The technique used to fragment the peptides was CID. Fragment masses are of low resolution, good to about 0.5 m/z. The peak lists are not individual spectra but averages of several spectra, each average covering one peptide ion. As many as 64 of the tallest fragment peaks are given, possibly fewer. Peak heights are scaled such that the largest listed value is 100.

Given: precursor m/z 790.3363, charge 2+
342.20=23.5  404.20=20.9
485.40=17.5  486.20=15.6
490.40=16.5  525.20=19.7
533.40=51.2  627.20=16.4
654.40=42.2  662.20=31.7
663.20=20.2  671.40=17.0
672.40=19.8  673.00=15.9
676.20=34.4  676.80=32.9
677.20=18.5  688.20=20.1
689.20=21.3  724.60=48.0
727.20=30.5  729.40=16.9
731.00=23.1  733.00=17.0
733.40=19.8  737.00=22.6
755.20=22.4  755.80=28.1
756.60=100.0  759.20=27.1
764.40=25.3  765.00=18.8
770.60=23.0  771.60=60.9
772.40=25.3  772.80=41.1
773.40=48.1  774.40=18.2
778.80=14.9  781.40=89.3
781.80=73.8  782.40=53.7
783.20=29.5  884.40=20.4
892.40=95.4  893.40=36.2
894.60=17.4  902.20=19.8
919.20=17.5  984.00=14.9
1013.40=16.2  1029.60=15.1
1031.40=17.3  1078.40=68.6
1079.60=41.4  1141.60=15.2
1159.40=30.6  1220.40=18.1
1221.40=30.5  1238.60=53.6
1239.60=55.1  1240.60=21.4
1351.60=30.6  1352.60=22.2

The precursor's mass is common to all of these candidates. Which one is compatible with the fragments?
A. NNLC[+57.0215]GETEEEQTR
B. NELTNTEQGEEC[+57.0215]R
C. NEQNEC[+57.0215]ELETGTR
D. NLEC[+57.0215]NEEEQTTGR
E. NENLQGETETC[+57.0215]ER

A fits best. How many b and y ions does each candidate match? 11 for A, 3 for B, 3 for C, 3 for D and 1 for E.

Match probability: 99%
Peak annotations: 404.20 is y3, 533.40 is y4, 662.20 is y5, 892.40 is y7, 1078.40 is y9, 1238.60 is y10, 1351.60 is y11, 676.20 is y11(2+), 733.40 is y12(2+), 342.20 is b3, 688.20 is b6, 1220.40 is y10-H2O, 671.40 is b6-NH3, 781.40 is prec-H2O(2+), 893.40 is y7 13C, 1079.60 is y9 13C, 1352.60 is y11 13C